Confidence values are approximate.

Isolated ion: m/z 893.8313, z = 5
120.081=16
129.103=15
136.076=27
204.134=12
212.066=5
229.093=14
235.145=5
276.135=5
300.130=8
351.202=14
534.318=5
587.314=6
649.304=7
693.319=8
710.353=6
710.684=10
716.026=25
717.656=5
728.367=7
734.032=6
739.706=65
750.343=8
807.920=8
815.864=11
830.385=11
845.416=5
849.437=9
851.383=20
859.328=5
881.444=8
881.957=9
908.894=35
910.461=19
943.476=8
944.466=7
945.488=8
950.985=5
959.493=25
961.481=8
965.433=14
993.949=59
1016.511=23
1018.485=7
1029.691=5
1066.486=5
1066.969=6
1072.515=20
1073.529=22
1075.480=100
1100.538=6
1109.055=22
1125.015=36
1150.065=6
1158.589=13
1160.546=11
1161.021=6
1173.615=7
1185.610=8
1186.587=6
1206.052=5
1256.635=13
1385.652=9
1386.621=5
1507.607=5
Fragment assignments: y2 at 204.134; y3 at 351.202; y6 at 728.367; y12 at 1385.652; y12(2+) at 693.319; y13(2+) at 750.343; y14(2+) at 815.864; y15(2+) at 851.383; y16(2+) at 908.894; y17(2+) at 965.433; y18(2+) at 993.949; y19(2+) at 1075.480; y20(2+) at 1125.015; y21(2+) at 1160.546; b7 at 830.385; b8 at 943.476; b9 at 1072.515; b10 at 1185.610; b11 at 1256.635; b14(2+) at 807.920; b15(2+) at 881.444; b17(2+) at 959.493; b18(2+) at 1016.511; b19(2+) at 1073.529; b19(3+) at 716.026; b20(2+) at 1109.055; b20(3+) at 739.706; b21(2+) at 1158.589; y1-18 at 129.103; y6-18 at 710.353; y19-18(2+) at 1066.486; y19-17(2+) at 1066.969; b17-17(2+) at 950.985; b20-17(2+) at 1100.538; b21-17(2+) at 1150.065; int NN at 229.093; int NNA at 300.130; imm. F at 120.081; imm. Y at 136.076
Possible peptides:
  KLQEESDLELAKETFGVNNAVYGIDAMNPSSRDDFTEFGK (confident)
PTMs: none
Elemental formula: C194H298N50O69S
Error: +3.0 ppm
Explained intensity: 81%
Backbone bonds with an ion: 22 of 39
Protein: Eukaryotic translation initiation factor 3 subunit J (EIF3J, O75822)
Protein positions: 122-161
Species: Homo sapiens
Neutral mass: 4464.120 Da

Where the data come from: The sample under study is from Homo sapiens. The sample: extract: whole proteome; method: triplex SILAC (light/medium/heavy), basic reversed-phase fractionation, Q Exactive; silac mix: light DMSO, medium lenalidomide 1 uM, heavy lenalidomide 10 uM; fraction: 09. Peptides were generated by digestion with trypsin. These are HCD spectra.